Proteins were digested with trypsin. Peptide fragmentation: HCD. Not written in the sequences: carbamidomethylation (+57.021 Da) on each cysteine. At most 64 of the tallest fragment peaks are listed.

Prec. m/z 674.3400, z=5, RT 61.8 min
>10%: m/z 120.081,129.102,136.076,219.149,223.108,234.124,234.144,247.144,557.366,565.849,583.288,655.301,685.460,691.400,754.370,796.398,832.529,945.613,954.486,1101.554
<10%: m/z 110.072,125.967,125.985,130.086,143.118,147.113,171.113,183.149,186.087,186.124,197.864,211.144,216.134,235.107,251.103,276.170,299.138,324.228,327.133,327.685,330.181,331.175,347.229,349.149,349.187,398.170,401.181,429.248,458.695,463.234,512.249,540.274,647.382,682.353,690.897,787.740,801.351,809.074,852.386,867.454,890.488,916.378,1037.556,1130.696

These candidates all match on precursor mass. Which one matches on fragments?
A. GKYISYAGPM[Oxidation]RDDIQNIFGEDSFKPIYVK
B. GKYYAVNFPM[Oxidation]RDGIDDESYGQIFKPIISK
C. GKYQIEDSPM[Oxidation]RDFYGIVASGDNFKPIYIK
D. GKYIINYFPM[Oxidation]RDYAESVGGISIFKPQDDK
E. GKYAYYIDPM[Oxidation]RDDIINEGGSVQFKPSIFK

Best fit: B
In terms of matched b and y ions, the counts are 3 for A, 18 for B, 3 for C, 3 for D and 4 for E.

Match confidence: almost certain
Interpreted peaks:
* 120.081 = imm F
* 129.102 = y1-H2O
* 130.086 = y1-NH3
* 136.076 = imm Y
* 143.118 = int AV-CO
* 147.113 = y1
* 171.113 = int AV
* 183.149 = int PI-CO
* 186.087 = int GQ
* 186.124 = b2
* 211.144 = int PI
* 216.134 = y2-H2O
* 223.108 = int SY-CO
* 234.144 = y2
* 235.107 = int YA
* 251.103 = int SY
* 276.170 = int FK
* 299.138 = int YY-CO
* 324.228 = int PII
* 327.133 = int YY
* 331.175 = b3-H2O
* 347.229 = y3
* 349.149 = int YGQ
* 349.187 = b3
* 398.170 = int YYA
* 463.234 = b8-H2O++
* 512.249 = b4
* 557.366 = y5
* 565.849 = y10++
* 583.288 = b5
* 647.382 = y11++
* 682.353 = b6
* 685.460 = y6
* 690.897 = y12++
* 691.400 = y12++ isotope
* 796.398 = b7
* 809.074 = y21+++
* 832.529 = y7
* 945.613 = y8
* 1130.696 = y10